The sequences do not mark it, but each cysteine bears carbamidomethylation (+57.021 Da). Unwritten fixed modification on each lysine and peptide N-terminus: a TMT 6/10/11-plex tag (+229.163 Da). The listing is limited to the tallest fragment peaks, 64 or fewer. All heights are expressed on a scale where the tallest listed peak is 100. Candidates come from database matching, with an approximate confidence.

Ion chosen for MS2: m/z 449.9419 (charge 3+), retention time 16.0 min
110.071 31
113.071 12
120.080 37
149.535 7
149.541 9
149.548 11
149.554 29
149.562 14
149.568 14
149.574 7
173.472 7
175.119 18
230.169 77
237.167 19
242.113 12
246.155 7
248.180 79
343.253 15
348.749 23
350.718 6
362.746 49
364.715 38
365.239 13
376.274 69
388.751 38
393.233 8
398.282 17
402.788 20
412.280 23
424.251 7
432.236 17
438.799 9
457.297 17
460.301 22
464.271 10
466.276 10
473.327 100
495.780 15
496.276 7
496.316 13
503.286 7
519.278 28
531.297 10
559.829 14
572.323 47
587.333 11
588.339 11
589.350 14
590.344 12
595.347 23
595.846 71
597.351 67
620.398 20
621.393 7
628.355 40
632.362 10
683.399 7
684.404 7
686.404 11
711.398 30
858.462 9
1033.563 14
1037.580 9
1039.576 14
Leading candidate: LNDRFPK
Probability: 99%
Monoisotopic mass: 1346.8076 Da
Matched intensity: 37%
Bond coverage: 6 of 6
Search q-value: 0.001
Protein: Tubulin gamma chain (CTHT_0046010, G0S9I5)
Species: Chaetomium thermophilum
What each peak is: 376.274 = y1 +K | 473.327 = y2 +P | 237.167 = y2²⁺ | 620.398 = y3 +F | 388.751 = y4²⁺ +R | 503.286 = y6²⁺ +ND | 343.253 = b1 +L | 457.297 = b2 +N | 572.323 = b3 +D | 364.715 = b4²⁺ +R | 711.398 = b4-NH3 | 858.462 = b5-NH3 | 120.080 = immonium F | 230.169 = tag ion

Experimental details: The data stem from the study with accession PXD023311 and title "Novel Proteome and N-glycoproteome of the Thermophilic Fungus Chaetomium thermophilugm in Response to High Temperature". In terms of species, the sample is from Thermochaetoides thermophila. Sample details: strain: CGMCC 3.17990; material: mycelium; medium: CCM medium; time: 3 days growth; temperature: 30, 50 and 55 °C mixed in one TMT set; fraction: 2. Digestion of the proteins employed trypsin. Mass spectrometer: Q Exactive Plus. Fragmentation method: HCD.